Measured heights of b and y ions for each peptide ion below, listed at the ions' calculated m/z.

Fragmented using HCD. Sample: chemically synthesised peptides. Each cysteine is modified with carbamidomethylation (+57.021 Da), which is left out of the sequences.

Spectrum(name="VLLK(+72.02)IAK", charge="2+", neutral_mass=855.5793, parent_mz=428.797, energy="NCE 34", mz=np.array([147.1128, 213.1598, 218.1499, 322.7207, 326.2438, 331.2340, 531.3501, 644.4341, 757.5182]), i=np.array([199, 265, 318, 40, 22, 473, 471, 1000, 474]), ann=["y1", "b2", "y2", "y5^2", "b3", "y3", "y4", "y5", "y6"])

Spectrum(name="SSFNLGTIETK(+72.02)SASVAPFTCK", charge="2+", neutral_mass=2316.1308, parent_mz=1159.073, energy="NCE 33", mz=np.array([147.1128, 322.1397, 436.1827, 549.2667, 820.4199]), i=np.array([523, 256, 852, 1000, 227]), ann=["y1", "b3", "b4", "b5", "b8"])

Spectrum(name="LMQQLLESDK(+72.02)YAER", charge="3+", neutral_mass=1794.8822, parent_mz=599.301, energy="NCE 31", mz=np.array([175.1190, 245.1318, 269.6346, 304.1616, 369.6927, 373.1904, 375.1987, 427.2061, 470.7222, 501.2490, 538.2620, 591.7855, 614.3331, 629.8210, 727.4171, 738.3781, 776.3861, 853.4050, 856.4597, 940.4371, 1058.5187, 1069.4796, 1182.5637]), i=np.array([693, 248, 52, 199, 38, 234, 611, 62, 81, 546, 1000, 78, 402, 33, 161, 313, 15, 179, 38, 623, 22, 152, 57]), ann=["y1", "b2", "y4^2", "y2", "y5^2", "b3", "y3", "y6^2", "y7^2", "b4", "y4", "y9^2", "b5", "b10^2", "b6", "y5", "y12^2", "y6", "b7", "y7", "b9", "y8", "y9"])

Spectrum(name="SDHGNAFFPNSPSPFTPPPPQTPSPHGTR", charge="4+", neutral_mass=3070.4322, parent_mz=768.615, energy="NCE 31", mz=np.array([175.1190, 276.1666, 284.1535, 333.1881, 340.1252, 376.1959, 397.1466, 424.5546, 438.6854, 456.9055, 487.2118, 539.2755, 567.2997, 582.2267, 587.7493, 587.8018, 636.3282, 654.3318, 684.8546, 728.3180, 729.2951, 735.3784, 751.3846, 852.4323, 857.4390, 876.3635, 911.4454, 949.4288, 973.4163, 980.4908, 992.9974, 995.4740, 1050.0189, 1077.5436, 1174.4912, 1174.5963, 1271.6492, 1358.5760, 1368.7019]), i=np.array([195, 8, 108, 34, 74, 97, 38, 70, 44, 47, 7, 64, 68, 182, 12, 408, 646, 72, 1000, 47, 211, 165, 612, 60, 121, 548, 12, 38, 6, 99, 18, 283, 21, 62, 79, 251, 209, 55, 64]), ann=["y1", "y2", "y5^2", "y3", "b3", "y7^2", "b4", "y12^3", "b8^2", "y13^3", "b9^2", "y10^2", "y5", "b6", "b11^2", "y11^2", "y12^2", "y6", "y13^2", "b14^2", "b7", "y14^2", "y7", "y8", "y16^2", "b8", "y26^3", "b18^2", "b9", "y9", "y19^2", "y28^3", "y20^2", "y10", "b11", "y11", "y12", "b13", "y13"])

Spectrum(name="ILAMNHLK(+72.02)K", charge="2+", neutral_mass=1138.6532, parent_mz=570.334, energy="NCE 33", mz=np.array([147.1128, 227.1754, 298.2125, 347.2289, 421.7313, 429.2530, 457.2498, 460.3130, 513.7919, 597.3719, 680.3549, 711.4148, 842.4553, 913.4924, 1026.5764]), i=np.array([375, 413, 138, 189, 56, 42, 347, 137, 276, 154, 73, 156, 299, 1000, 256]), ann=["y1", "b2", "b3", "y2", "y6^2", "b4", "y7^2", "y3", "y8^2", "y4", "b6", "y5", "y6", "y7", "y8"])

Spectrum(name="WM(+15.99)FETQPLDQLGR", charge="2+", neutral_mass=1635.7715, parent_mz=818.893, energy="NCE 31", mz=np.array([175.1190, 232.1404, 334.1220, 351.2007, 399.7271, 473.2831, 481.1904, 588.3100, 610.2330, 701.3940, 798.4468, 839.3392, 926.5054, 1027.5531, 1156.5957, 1303.6641, 1450.6995]), i=np.array([536, 168, 439, 12, 11, 368, 125, 60, 105, 57, 1000, 37, 160, 325, 203, 556, 11]), ann=["y1", "y2", "b2", "y6^2", "y7^2", "y4", "b3", "y5", "b4", "y6", "y7", "b6", "y8", "y9", "y10", "y11", "y12"])

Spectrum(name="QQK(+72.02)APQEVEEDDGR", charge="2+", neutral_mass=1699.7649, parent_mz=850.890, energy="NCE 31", mz=np.array([175.1190, 232.1404, 257.1244, 347.1674, 410.1776, 457.2405, 462.1943, 528.2776, 587.2546, 591.2369, 620.2962, 622.7731, 625.3304, 720.2795, 735.3232, 753.3890, 786.8605, 819.3479, 948.3905, 1076.4491, 1110.5426, 1173.5018, 1244.5389, 1444.6550]), i=np.array([182, 283, 227, 163, 6, 145, 63, 71, 190, 108, 6, 29, 5, 121, 24, 3, 6, 219, 89, 16, 21, 1000, 237, 207]), ann=["y1", "y2", "b2", "y3", "y7^2", "b3", "y4", "b4", "y10^2", "y5", "b10^2", "y11^2", "b5", "y6", "b12^2", "b6", "y13^2", "y7", "y8", "y9", "b9", "y10", "y11", "y12"])

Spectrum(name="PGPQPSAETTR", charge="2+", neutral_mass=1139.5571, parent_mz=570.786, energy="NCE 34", mz=np.array([155.0815, 175.1190, 252.1343, 276.1666, 377.2143, 380.1928, 381.1931, 445.2223, 493.7487, 506.2569, 522.2595, 577.2940, 664.3260, 761.3788, 889.4374, 986.4902, 1043.5116]), i=np.array([179, 54, 25, 11, 26, 141, 56, 8, 132, 23, 38, 26, 48, 1000, 68, 48, 108]), ann=["b2", "y1", "b3", "y2", "y3", "b4", "y7^2", "y8^2", "y9^2", "y4", "y10^2", "y5", "y6", "y7", "y8", "y9", "y10"])

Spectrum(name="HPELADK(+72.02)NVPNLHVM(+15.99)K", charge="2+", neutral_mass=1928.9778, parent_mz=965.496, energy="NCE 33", mz=np.array([147.1128, 235.1190, 294.1482, 364.1616, 393.2166, 477.2456, 530.2755, 548.2827, 643.3596, 663.3097, 691.8585, 700.8621, 769.3915, 818.9257, 854.4553, 863.4258, 892.4434, 896.9667, 953.5237, 977.4687, 1067.5667, 1076.5371, 1267.6827, 1287.6328, 1382.7097, 1400.7168, 1453.7468, 1566.8308, 1695.8734]), i=np.array([80, 1000, 202, 98, 145, 80, 215, 100, 47, 86, 57, 62, 145, 61, 390, 45, 35, 36, 54, 121, 54, 282, 74, 46, 230, 144, 33, 68, 39]), ann=["y1", "b2", "y2", "b3", "y3", "b4", "y4", "b5", "y5", "b6", "y11^2", "b12^2", "b13^2", "b14^2", "y7", "b7", "b15^2", "y15^2", "y8", "b8", "y9", "b9", "y10", "b11", "y11", "b12", "y12", "y13", "y14"])

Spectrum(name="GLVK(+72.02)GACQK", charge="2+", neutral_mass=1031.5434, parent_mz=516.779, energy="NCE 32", mz=np.array([147.1128, 171.1128, 270.1812, 275.1714, 443.7262, 470.2973, 488.2682, 506.2391, 527.3188, 563.2606, 598.3559, 758.3865, 763.3767, 886.4451, 975.5292]), i=np.array([369, 1000, 194, 104, 35, 74, 22, 34, 4, 151, 18, 4, 35, 5, 4]), ann=["y1", "b2", "b3", "y2", "b8^2", "b4", "y8^2", "y4", "b5", "y5", "b6", "b7", "y6", "b8", "y8"])

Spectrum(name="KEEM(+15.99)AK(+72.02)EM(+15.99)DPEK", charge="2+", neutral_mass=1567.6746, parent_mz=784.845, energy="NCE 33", mz=np.array([147.1128, 258.1448, 276.1554, 373.2082, 387.1874, 518.2368, 534.2228, 591.7545, 805.3760, 1035.4663]), i=np.array([185, 116, 49, 88, 170, 1000, 172, 100, 106, 962]), ann=["y1", "b2", "y2", "y3", "b3", "y8^2", "b4", "y9^2", "b6", "y8"])

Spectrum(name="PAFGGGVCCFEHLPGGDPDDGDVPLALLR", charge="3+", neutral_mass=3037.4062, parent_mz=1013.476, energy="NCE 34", mz=np.array([169.0972, 175.1190, 288.2030, 316.1656, 341.7342, 373.1870, 401.2871, 472.3242, 487.2299, 586.2984, 640.8459, 660.2684, 682.4610, 716.8105, 746.3290, 781.5294, 803.9072, 860.4492, 879.8718, 896.5564, 906.3597, 953.5778, 1068.6047, 1182.4707, 1183.6317, 1280.6844, 1319.5295, 1333.6205, 1362.1312, 1395.7114, 1432.6136, 1435.6654, 1452.7329, 1509.7544, 1606.8071, 1719.8912]), i=np.array([501, 116, 64, 106, 20, 65, 48, 40, 49, 103, 58, 215, 408, 34, 22, 442, 204, 30, 22, 36, 48, 414, 235, 175, 58, 1000, 194, 30, 37, 38, 108, 25, 48, 59, 610, 48]), ann=["b2", "y1", "y2", "b3", "y6^2", "b4", "y3", "y4", "b6", "b7", "y12^2", "b12^2", "y6", "b13^2", "b8", "y7", "y16^2", "y17^2", "b17^2", "y8", "b9", "y9", "y10", "b11", "y11", "y12", "b12", "y25^2", "y26^2", "y13", "b13", "y27^2", "y14", "y15", "y16", "y17"])